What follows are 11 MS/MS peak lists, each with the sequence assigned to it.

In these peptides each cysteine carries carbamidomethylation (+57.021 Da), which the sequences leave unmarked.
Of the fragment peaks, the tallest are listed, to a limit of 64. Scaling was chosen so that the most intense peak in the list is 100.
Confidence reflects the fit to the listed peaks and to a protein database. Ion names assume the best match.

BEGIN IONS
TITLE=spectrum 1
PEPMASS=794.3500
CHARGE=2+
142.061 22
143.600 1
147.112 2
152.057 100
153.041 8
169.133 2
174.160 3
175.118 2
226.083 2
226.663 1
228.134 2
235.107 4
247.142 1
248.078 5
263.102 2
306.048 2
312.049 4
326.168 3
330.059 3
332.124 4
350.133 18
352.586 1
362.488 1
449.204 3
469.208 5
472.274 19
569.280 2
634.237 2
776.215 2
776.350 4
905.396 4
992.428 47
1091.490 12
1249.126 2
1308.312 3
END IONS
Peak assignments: 992.43 (y9), 350.13 (b3), 1091.49 (y10), 332.12 (b3-H2O), 776.35 (y7), 905.40 (y8), 235.11 (b2), 449.20 (internal SDFV), 175.12 (y1)
Hits: {"FSDFVSESDDVANR": "almost certain, 99%"}
PTMs: none | Formula: C67H98N18O27

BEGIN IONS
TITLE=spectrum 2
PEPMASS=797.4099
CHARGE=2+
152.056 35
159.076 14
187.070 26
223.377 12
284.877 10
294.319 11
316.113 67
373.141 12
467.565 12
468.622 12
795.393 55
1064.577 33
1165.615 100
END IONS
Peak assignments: 1165.62 (y11), 316.11 (b3), 795.39 (y7), 1064.58 (y10), 187.07 (b2), 159.08 (a2)
Hits: {"DAEITGLVTGLDSFR": "highly likely, 90%"}
PTMs: none | Formula: C69H112N18O25

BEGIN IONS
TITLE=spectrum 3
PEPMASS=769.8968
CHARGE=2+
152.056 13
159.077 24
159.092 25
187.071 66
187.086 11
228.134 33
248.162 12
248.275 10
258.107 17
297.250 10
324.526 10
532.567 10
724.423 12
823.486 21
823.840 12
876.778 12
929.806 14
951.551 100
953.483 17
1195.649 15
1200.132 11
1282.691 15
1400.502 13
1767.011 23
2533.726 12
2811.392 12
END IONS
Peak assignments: 951.55 (y9), 187.07 (b2), 228.13 (internal GAV), 159.09 (immonium W), 159.08 (a2), 823.49 (y7), 258.11 (b3), 724.42 (y6), 248.16 (y2)
Hits: {"DAASGWGAVVYTITK": "highly likely, 90%"}
PTMs: none | Formula: C70H107N17O22

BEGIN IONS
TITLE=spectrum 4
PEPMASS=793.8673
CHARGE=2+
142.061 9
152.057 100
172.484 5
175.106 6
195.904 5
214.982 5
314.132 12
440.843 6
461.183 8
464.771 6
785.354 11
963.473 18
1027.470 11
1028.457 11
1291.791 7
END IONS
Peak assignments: 963.47 (y8-CH4SO), 314.13 (b3-H2O), 1027.47 (y8), 785.35 (y6), 461.18 (b4), 175.11 (a2)
Hits: {"TTEEVIEYM(+15.99)NDVK": "highly likely, 90%"}
PTMs: oxidation on M9 | Formula: C67H107N15O27S

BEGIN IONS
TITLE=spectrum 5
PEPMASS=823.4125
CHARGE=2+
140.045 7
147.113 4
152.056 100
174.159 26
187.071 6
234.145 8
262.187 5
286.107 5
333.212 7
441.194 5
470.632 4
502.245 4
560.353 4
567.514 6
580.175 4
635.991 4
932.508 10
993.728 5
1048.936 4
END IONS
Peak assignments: 932.51 (y8), 234.15 (y2), 333.21 (y3), 187.07 (b2), 147.11 (y1)
Hits: {"EGVEANNPFQNIVSK": "highly likely, 90%"}
PTMs: none | Formula: C71H112N20O25

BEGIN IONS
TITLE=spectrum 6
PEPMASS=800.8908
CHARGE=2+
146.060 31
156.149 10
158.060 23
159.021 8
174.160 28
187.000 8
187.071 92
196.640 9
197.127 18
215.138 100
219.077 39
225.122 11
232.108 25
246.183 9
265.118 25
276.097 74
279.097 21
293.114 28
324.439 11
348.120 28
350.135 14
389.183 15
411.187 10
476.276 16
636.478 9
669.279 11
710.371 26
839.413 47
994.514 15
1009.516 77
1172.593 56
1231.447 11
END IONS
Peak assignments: 215.14 (a2), 1009.52 (y9), 1172.59 (y10), 839.41 (y7), 710.37 (y6), 476.28 (y4), 350.14 (internal GEY), 225.12 (b2-H2O), 411.19 (b4-H2O), 246.18 (y2)
Hits: {"ELGEYGLEAYTEVK": "highly likely, 90%"}
PTMs: none | Formula: C72H109N15O26

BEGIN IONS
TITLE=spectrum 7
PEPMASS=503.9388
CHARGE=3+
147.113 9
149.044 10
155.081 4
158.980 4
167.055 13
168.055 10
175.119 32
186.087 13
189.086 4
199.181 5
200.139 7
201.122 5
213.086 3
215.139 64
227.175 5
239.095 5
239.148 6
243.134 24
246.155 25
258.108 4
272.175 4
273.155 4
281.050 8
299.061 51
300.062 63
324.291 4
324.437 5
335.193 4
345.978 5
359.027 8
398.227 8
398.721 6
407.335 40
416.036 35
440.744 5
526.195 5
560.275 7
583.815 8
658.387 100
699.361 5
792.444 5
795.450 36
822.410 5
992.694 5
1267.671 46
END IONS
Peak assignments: 658.39 (y6), 215.14 (a2), 1267.67 (y12), 795.45 (y7), 175.12 (y1), 243.13 (b2), 398.23 (y7++), 583.82 (y11++)
Hits: {"LETGSNIHPTATIR": "highly likely, 90%"}
PTMs: none | Formula: C64H108N20O22

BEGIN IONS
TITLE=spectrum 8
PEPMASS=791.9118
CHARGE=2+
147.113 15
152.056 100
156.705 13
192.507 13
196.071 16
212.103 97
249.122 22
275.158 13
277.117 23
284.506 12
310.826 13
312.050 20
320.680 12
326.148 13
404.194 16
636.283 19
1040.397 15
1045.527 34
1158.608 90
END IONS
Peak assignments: 212.10 (b2), 1158.61 (y10), 1045.53 (y9), 147.11 (y1), 326.15 (b3)
Hits: {"NPNVLTNVDNQQVK": "highly likely, 90%"}
PTMs: none | Formula: C66H111N21O24

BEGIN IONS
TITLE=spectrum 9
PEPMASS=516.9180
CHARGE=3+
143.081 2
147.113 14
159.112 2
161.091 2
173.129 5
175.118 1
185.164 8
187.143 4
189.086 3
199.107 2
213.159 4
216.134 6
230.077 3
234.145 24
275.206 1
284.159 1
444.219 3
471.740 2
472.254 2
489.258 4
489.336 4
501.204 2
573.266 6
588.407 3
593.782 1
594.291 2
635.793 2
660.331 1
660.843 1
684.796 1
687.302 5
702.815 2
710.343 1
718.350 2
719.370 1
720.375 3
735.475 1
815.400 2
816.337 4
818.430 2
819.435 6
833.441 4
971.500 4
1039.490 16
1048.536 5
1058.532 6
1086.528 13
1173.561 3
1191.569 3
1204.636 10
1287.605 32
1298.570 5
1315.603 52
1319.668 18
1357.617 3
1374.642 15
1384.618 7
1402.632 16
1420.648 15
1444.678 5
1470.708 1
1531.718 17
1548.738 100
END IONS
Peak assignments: 1548.74 (prec), 1315.60 (b11), 1287.61 (a11), 234.15 (y2), 1319.67 (y11), 1402.63 (b12), 1039.49 (b9), 1374.64 (a12), 147.11 (y1), 1204.64 (y10), 1384.62 (b12-H2O), 216.13 (y2-H2O), 1298.57 (b11-NH3), 1048.54 (y9), 230.08 (b2), 501.20 (b4), 660.33 (y11++), 593.78 (b10++)
Hits: {"NDDRPGIRDFESK": "almost certain, 99%"}
PTMs: none | Formula: C64H101N21O24

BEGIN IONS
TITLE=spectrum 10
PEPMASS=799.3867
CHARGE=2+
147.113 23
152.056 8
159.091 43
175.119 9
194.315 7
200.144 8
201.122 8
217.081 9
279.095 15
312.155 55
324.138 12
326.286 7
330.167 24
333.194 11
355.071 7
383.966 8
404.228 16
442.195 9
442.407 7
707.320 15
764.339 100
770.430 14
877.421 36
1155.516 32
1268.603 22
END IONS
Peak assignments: 764.34 (y8), 312.16 (b3-H2O), 877.42 (y9), 1155.52 (y11), 330.17 (b3), 147.11 (y1), 1268.60 (y12), 279.10 (internal DY), 707.32 (y7), 217.08 (b2)
Hits: {"DTLLDYIGSASDAEK": "almost certain, 99%"}
PTMs: none | Formula: C68H108N16O28

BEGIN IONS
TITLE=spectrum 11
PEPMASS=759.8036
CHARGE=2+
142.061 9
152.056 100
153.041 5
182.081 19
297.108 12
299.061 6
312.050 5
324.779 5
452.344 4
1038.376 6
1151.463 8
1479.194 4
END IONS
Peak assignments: 182.08 (y1), 297.11 (y2), 1151.46 (b9), 1038.38 (b8)
Hits: {"EDYYHSQDIADY": "highly likely, 90%"}
PTMs: none | Formula: C67H87N15O26

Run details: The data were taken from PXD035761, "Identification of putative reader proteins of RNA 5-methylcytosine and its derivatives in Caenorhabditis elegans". The sample under study is from Caenorhabditis elegans. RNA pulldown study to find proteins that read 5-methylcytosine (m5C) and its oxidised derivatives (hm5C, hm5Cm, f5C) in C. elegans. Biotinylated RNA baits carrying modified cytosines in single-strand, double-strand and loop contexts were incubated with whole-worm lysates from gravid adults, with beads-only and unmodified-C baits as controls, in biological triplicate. Digestion enzyme: trypsin. The instrument was Q Exactive. Multiply charged fragments may be listed at their singly charged m/z, since the data were charge-deconvoluted.